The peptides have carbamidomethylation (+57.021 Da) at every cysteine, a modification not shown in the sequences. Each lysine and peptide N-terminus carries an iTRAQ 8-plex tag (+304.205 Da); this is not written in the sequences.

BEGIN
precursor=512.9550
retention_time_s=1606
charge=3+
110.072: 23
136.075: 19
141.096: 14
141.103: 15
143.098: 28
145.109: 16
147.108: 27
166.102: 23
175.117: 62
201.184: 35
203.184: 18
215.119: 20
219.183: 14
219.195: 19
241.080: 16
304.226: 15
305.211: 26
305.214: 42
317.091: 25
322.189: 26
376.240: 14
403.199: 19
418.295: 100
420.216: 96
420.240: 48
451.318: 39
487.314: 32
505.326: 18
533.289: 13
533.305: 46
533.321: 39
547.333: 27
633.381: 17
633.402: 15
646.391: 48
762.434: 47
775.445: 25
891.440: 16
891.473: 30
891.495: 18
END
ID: LSQEEILGSTR (confidence 0.99)
Elemental formula: C58[13C]7H113N18[15N]O23
Monoisotopic mass: 1535.8462 Da
Mass error: -2.0 ppm
Explained intensity: 48%
Cleavages seen: 8 of 10
Protein match: Kinesin light chain (KLC4, A0ABI8AI97)
Residues: 43-53
Residues whose order the peaks leave open: G8-T10
Peak identities: {"b1": 418.295, "y4": 420.216, "y1": 175.117, "y6": 646.391, "b4": 762.434, "y5": 533.305, "b2-18": 487.314, "b5": 891.473, "tag ion": 305.211, "y7": 775.445, "y4-17": 403.199, "b2": 505.326, "b3": 633.381}

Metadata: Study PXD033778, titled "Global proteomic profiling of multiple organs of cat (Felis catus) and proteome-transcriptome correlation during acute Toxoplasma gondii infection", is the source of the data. The sample was obtained from Felis catus. Sample details: time: 7 days post-infection. Enzymatic digestion was performed using trypsin. These spectra were measured on TripleTOF 5600.